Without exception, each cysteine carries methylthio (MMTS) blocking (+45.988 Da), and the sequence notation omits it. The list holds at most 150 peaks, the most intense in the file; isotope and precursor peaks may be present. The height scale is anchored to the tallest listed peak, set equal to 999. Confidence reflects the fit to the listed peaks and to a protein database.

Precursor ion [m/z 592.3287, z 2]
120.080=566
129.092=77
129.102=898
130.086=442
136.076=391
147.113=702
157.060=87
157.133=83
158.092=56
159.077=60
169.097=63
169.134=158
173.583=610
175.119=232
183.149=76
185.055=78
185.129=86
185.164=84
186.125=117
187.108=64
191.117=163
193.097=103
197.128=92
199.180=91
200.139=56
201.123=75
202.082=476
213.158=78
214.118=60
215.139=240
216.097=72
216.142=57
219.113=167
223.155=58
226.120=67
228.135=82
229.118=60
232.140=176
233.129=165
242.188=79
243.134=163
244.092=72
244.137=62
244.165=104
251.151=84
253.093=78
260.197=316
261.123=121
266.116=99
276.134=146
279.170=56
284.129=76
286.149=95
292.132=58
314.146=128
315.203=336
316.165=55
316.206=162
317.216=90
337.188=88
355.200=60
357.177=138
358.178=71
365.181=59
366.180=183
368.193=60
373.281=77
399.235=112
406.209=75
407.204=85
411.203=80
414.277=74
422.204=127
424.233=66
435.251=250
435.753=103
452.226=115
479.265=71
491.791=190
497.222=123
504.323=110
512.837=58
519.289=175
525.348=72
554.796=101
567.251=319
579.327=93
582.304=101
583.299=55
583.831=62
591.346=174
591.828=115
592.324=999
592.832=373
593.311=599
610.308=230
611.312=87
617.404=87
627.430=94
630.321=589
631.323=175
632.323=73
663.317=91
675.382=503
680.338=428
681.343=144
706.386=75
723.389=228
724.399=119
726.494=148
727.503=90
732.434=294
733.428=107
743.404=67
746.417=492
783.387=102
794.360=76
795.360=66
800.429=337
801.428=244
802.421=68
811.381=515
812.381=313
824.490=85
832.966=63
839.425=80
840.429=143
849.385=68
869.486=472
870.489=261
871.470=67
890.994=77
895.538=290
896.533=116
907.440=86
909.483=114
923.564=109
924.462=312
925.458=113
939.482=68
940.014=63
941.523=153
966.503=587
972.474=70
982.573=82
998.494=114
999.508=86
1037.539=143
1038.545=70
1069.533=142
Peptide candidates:
* SNLHDIMLLK, probability 99%
Mods: none
Share of listed intensity explained: 32%
Bond coverage: 8 of 9
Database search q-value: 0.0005
Species: Mus musculus
Measured neutral mass: 1182.643 Da
Peptide ends: one end was not made by the enzyme
Stretches of unproven order: S1-N2
Fragment assignments: y(1)-H2O 129.102, y(1)-NH3 130.086, y(1) 147.113, b(2)-NH3 185.055, b(2) 202.082, y(2)-H2O 242.188, y(2) 260.197, b(5)²⁺ 284.129, LHD internal 366.180, y(3) 373.281, a(4) 424.233, y(7)²⁺ 435.251, y(7)²⁺ M+1 435.753, b(4) 452.226, y(8)²⁺ 491.791, y(4) 504.323, b(5) 567.251, y(5) 617.404, b(6)-NH3 663.317, b(6) 680.338, b(6) M+1 681.343, y(6) 732.434, a(7) 783.387, b(7)-NH3 794.360, b(7)-NH3 M+1 795.360, b(7) 811.381, b(7) M+1 812.381, y(7) 869.486, y(7) M+1 870.489, b(8)-NH3 907.440, b(8) 924.462, b(8) M+1 925.458, y(8) 982.573, b(9) 1037.539, b(9) M+1 1038.545

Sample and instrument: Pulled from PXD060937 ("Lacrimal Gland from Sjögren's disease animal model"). Sample organism: Mus musculus. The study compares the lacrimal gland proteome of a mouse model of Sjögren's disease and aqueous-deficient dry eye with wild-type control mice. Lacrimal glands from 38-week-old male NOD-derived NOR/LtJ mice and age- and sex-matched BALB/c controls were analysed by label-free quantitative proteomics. Sample details: material: lacrimal gland; strain: BALB/c; health: healthy control; time: 38 weeks of age; extract: urea lysate, S-Trap tryptic digest. Digested with trypsin. Instrument: Orbitrap Fusion ETD (fragmentation by HCD).